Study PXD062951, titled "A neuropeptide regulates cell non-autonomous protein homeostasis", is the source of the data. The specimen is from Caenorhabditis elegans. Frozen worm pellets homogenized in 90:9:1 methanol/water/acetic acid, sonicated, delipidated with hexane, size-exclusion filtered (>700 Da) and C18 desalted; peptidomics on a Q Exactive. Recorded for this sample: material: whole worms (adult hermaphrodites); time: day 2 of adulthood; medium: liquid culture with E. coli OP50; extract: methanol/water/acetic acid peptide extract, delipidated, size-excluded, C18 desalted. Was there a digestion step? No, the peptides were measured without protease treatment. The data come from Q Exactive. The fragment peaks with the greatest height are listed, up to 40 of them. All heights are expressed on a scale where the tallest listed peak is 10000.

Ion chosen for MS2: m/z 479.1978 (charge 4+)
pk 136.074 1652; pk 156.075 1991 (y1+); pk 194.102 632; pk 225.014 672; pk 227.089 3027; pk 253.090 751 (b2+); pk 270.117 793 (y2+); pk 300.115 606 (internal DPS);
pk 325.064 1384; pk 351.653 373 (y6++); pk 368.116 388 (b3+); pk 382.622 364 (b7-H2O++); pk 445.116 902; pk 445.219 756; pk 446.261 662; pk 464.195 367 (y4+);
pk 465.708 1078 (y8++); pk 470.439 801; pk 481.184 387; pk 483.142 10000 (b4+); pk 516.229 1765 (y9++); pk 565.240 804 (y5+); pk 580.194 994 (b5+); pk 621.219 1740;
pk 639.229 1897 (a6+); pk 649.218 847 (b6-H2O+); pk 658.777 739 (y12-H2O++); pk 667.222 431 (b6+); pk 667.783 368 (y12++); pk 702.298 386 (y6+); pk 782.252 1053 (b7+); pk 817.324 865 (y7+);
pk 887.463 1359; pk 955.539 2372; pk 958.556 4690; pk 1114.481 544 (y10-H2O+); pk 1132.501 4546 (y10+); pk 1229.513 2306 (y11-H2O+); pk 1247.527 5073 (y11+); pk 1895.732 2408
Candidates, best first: {"HDDDPSDTTIDHTGHNH": "very high, 99%"}
Formula: C76H108N26O33
Calculated mass: 1912.7572 Da
Precursor mass error: +2.5 ppm
Matched intensity: 63%
Bond coverage: 14 of 16
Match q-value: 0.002
Precursor neutral mass: 1912.762 Da
Order not fixed by the main ion series: H1-D2, G14-H15